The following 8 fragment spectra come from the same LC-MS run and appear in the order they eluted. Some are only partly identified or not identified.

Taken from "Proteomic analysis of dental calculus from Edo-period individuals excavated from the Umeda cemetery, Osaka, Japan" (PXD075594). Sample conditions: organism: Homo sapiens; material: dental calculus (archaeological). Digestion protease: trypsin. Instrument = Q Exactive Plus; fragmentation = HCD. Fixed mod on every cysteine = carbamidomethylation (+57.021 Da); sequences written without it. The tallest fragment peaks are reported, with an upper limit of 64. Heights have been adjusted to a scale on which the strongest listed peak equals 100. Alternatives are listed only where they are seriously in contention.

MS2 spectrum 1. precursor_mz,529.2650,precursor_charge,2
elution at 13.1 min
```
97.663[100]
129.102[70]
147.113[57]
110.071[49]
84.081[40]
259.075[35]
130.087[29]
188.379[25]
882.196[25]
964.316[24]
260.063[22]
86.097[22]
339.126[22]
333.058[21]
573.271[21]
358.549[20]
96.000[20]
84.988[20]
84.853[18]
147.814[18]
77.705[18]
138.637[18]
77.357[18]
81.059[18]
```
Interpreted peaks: none
Peptide: none found

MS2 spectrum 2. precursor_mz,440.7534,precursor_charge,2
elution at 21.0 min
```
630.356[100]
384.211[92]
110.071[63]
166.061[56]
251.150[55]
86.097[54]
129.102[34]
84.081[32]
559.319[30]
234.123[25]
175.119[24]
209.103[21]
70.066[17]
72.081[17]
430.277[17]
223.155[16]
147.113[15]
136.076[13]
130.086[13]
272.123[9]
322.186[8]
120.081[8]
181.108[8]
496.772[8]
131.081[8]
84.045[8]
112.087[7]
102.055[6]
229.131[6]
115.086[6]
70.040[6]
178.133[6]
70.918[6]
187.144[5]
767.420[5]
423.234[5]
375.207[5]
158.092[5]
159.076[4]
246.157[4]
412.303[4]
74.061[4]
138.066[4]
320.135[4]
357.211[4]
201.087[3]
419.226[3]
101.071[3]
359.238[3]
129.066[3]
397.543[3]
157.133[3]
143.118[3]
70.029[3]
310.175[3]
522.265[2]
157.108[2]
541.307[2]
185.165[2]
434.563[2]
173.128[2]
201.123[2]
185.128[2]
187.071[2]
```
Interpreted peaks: 175.119 -> y1 | 246.157 -> y2 | 359.238 -> y3 | 430.277 -> y4 | 559.319 -> y5 | 630.356 -> y6 | 767.420 -> y7 | 384.211 -> y7^2 | 251.150 -> b2 | 322.186 -> b3 | 522.265 -> b5 | 157.108 -> y1-18 | 158.092 -> y1-17 | 229.131 -> y2-17 | 541.307 -> y5-18 | 375.207 -> y7-18^2 | 223.155 -> a2 | 157.133 -> internal-AI-28 | 181.108 -> internal-HA-28 | 185.128 -> internal-AI | 201.087 -> internal-AE | 209.103 -> internal-HA | 272.123 -> internal-AEA | 84.045 -> imm. E-18 | 86.097 -> imm. L/I | 102.055 -> imm. E | 110.071 -> imm. H | 112.087 -> imm. R-17
Peptide: IHAEAIAR (98%)
Chemical formula: C38H65N13O11
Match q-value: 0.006

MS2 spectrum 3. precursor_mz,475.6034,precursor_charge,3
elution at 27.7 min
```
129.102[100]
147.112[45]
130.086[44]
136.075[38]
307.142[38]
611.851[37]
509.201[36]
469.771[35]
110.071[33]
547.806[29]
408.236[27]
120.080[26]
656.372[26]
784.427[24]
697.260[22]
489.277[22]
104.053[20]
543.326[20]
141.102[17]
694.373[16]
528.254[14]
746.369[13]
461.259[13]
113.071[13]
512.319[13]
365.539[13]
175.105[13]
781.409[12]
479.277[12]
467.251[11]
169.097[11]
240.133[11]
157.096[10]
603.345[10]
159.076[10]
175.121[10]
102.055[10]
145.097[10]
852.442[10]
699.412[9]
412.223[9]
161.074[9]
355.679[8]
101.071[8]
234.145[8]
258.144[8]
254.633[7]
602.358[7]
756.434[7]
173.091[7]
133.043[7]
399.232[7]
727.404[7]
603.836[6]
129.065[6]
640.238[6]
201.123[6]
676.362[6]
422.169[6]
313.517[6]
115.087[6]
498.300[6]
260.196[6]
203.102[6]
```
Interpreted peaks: 147.112 -> y1 | 489.277 -> y4 | 602.358 -> y5 | 543.326 -> y9^2 | 611.851 -> y10^2 | 408.236 -> y10^3 | 203.102 -> b2 | 355.679 -> b6^2 | 412.223 -> b7^2 | 129.102 -> y1-18 | 130.086 -> y1-17 | 603.345 -> y10-17^2 | 175.105 -> a2 | 498.300 -> internal-RDLI | 102.055 -> imm. E | 110.071 -> imm. H
Peptide: TTHVRDLIGERK (90%)
Chemical formula: C60H105N21O19
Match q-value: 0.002

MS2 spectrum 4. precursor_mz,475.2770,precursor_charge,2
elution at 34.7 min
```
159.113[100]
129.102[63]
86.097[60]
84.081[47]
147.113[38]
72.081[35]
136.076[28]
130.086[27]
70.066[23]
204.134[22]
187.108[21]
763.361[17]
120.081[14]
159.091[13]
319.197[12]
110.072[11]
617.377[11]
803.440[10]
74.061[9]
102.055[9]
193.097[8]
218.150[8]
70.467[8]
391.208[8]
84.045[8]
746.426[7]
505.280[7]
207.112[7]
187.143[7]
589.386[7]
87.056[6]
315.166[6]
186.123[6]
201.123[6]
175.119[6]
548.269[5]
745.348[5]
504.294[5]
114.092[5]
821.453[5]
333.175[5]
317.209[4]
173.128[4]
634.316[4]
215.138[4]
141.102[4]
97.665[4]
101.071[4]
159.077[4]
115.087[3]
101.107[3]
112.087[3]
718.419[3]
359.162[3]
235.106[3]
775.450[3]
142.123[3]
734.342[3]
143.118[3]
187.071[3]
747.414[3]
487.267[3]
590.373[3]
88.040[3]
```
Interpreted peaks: 147.113 -> y1 | 204.134 -> y2 | 333.175 -> y3 | 391.208 -> b3 | 504.294 -> b4 | 617.377 -> b5 | 803.440 -> b7 | 129.102 -> y1-18 | 130.086 -> y1-17 | 186.123 -> y2-18 | 187.108 -> y2-17 | 315.166 -> y3-18 | 487.267 -> b4-17 | 589.386 -> a5 | 775.450 -> a7 | 84.045 -> imm. E-18 | 84.081 -> imm. K-17 | 86.097 -> imm. L/I | 101.107 -> imm. K | 102.055 -> imm. E | 112.087 -> imm. R-17 | 120.081 -> imm. F
Peptide: FRSLIEGK (80%)

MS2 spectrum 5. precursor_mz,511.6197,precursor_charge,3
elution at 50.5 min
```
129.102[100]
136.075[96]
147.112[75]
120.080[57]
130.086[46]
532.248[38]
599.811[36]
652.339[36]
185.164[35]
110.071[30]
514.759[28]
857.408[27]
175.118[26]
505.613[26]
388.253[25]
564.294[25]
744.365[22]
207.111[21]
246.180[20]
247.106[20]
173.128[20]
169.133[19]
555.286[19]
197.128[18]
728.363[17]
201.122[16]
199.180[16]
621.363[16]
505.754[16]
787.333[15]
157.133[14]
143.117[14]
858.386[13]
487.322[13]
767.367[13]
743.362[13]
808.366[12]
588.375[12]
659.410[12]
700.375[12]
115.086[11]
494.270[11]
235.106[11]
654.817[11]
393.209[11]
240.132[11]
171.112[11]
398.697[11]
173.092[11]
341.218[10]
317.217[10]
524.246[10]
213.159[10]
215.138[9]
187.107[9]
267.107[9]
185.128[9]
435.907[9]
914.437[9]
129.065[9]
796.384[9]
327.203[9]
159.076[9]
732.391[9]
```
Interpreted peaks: 147.112 -> y1 | 246.180 -> y2 | 317.217 -> y3 | 388.253 -> y4 | 487.322 -> y5 | 588.375 -> y6 | 659.410 -> y7 | 621.363 -> y12^2 | 129.102 -> y1-18 | 130.086 -> y1-17 | 532.248 -> b4-17 | 728.363 -> b6-17 | 857.408 -> b7-17 | 514.759 -> b9-18^2 | 564.294 -> b10-18^2 | 599.811 -> b11-18^2 | 505.613 -> parent-18^3 | 341.218 -> internal-VAAV | 136.075 -> imm. Y
Peptide: QYTRPVEATVAAVK (99%)
Chemical formula: C68H113N19O21
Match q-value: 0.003

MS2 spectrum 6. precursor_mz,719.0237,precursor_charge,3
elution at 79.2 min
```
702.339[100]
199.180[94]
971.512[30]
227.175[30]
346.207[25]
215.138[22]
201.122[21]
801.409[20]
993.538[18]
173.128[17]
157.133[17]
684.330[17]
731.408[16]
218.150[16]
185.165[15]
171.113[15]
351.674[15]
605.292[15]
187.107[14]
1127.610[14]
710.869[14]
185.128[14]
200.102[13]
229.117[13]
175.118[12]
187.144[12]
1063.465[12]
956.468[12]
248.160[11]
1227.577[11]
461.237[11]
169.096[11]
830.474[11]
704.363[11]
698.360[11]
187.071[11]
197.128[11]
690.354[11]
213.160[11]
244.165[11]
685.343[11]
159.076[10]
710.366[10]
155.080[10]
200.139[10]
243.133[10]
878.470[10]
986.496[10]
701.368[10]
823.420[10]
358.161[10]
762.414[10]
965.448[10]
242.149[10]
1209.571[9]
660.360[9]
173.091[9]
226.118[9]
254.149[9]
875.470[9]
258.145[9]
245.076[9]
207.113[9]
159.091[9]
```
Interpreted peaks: 218.150 -> y2 | 346.207 -> y4 | 461.237 -> y5 | 605.292 -> y7 | 702.339 -> y8 | 351.674 -> y8^2 | 801.409 -> y9 | 971.512 -> y11 | 1127.610 -> y13 | 690.354 -> y15^2 | 227.175 -> b2 | 200.139 -> y2-18 | 201.122 -> y2-17 | 684.330 -> y8-18 | 199.180 -> a2 | 155.080 -> internal-PG | 159.076 -> internal-AD-28 | 171.113 -> internal-GI | 185.165 -> internal-IV-28 | 187.071 -> internal-AD | 197.128 -> internal-VP | 200.102 -> internal-GAA | 213.160 -> internal-IV | 215.138 -> internal-IE-28 | 243.133 -> internal-IE | 245.076 -> internal-ED | 254.149 -> internal-VPG | 358.161 -> internal-IED
Peptide: LIEDYAADHGVGIVPGSDGAAK (90%)
Chemical formula: C94H147N25O33
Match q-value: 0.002

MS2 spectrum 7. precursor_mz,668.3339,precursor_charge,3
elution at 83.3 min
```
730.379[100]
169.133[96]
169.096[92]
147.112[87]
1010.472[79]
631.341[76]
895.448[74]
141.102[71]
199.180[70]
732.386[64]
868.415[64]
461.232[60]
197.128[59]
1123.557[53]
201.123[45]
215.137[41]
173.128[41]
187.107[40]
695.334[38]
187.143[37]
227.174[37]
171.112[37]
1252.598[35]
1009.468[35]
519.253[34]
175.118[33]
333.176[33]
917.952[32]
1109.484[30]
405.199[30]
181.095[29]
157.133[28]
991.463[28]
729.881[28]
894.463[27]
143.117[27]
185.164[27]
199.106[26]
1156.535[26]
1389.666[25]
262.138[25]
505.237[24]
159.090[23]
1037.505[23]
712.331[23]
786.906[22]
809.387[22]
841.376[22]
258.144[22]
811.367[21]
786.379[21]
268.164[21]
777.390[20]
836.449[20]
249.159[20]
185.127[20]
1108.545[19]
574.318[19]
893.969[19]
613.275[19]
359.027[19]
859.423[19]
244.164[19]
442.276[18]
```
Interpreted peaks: none
Peptide: unknown

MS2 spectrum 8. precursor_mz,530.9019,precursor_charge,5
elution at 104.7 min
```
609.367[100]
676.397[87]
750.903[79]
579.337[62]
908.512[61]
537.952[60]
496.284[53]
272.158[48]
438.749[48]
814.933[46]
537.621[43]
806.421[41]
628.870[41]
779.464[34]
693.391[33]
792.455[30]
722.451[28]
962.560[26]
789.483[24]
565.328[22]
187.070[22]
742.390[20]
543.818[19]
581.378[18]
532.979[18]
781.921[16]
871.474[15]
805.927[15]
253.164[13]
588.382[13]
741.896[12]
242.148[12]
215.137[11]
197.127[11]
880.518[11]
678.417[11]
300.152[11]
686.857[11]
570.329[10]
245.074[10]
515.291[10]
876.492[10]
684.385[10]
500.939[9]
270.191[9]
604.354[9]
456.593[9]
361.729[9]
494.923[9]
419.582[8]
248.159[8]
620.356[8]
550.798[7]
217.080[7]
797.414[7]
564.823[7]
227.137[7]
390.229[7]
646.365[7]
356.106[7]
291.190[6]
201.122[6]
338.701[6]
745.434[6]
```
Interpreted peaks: none
Peptide: unknown